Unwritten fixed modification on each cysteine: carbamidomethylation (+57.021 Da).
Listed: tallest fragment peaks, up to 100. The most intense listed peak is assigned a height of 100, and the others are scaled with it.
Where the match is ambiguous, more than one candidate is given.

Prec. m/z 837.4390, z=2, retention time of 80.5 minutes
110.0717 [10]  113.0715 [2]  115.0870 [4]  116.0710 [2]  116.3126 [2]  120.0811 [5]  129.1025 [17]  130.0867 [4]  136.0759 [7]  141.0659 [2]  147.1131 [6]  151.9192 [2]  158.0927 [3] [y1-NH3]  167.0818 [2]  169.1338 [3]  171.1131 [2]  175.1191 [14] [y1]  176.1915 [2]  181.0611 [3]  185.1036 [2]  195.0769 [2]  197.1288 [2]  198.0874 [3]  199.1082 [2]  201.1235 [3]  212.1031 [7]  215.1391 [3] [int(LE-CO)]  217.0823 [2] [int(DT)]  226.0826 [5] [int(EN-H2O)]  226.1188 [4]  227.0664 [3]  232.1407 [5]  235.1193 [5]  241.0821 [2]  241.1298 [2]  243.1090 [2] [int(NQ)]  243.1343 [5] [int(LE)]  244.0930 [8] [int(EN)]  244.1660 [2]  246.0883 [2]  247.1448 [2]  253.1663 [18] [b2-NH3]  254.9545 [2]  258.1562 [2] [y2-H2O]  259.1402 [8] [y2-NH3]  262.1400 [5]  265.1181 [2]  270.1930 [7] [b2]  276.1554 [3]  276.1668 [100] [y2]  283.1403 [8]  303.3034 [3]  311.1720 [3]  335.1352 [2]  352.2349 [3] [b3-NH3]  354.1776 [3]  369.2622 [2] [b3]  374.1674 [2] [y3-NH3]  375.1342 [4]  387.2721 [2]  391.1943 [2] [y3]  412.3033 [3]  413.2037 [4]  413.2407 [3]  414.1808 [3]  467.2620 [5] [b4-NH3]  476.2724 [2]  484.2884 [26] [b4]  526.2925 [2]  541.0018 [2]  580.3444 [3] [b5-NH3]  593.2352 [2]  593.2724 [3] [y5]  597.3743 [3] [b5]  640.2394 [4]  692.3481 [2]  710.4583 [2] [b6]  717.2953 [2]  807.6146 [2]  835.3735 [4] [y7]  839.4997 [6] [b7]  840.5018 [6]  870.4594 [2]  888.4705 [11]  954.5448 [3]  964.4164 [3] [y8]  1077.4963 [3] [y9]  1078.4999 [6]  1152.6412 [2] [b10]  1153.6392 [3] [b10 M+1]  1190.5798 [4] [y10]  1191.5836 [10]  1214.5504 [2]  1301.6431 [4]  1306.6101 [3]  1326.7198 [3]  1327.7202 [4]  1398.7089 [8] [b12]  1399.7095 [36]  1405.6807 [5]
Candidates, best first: {"IRVDILENQAMDTR": "secure"}
Formula: C69H120N22O24S
Mass error: +4.1 ppm
Explained intensity: 48%
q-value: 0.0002
Species: Mus musculus
Observed mass: 1672.863 Da
Residues whose order the peaks leave open: I1-R2, N8-Q9

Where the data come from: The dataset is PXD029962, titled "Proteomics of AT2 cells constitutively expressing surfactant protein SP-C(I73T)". The biological material was derived from Mus musculus. Conditions of this sample: strain: C57BL/6J; material: isolated lung alveolar type 2 cells; genotype: wild type (WT/CreERT). Protease: trypsin. Peptides were fragmented with HCD and the spectra were recorded on Q Exactive HF.